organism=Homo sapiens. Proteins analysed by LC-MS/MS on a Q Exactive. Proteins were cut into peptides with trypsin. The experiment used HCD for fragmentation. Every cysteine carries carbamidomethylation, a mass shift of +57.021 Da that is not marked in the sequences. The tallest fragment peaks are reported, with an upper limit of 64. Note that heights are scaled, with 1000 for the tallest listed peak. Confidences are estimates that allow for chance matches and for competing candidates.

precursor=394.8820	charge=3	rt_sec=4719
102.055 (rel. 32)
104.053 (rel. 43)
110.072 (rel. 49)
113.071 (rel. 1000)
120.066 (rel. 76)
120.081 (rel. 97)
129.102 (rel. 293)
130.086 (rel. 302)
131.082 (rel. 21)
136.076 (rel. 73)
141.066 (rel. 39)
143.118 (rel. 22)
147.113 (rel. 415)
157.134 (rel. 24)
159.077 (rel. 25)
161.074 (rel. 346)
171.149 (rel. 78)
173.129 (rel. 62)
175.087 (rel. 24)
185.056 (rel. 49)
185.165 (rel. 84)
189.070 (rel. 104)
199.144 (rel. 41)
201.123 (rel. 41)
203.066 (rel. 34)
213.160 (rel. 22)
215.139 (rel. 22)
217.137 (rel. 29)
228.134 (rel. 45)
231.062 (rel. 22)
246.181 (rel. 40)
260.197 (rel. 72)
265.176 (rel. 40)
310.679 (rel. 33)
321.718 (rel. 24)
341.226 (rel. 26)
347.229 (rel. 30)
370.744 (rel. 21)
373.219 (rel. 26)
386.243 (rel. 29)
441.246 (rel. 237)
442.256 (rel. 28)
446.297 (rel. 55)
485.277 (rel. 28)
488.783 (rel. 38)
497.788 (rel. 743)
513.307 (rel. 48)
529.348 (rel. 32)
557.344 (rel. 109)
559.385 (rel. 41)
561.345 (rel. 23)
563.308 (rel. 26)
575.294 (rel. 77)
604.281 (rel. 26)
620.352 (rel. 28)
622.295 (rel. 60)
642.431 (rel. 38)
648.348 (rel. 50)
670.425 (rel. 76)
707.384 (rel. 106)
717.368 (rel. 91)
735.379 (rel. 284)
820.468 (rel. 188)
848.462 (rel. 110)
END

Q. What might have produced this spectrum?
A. GMLARGSYSIK
Match confidence: confident

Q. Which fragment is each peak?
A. 104.053 -> imm M, 129.102 -> y(1)-H2O, 130.086 -> y(1)-NH3, 136.076 -> imm Y, 147.113 -> y(1), 161.074 -> a(2), 189.070 -> b(2), 260.197 -> y(2), 347.229 -> y(3), 441.246 -> y(8)²⁺, 488.783 -> y(9)-H2O²⁺, 497.788 -> y(9)²⁺, 563.308 -> y(10)²⁺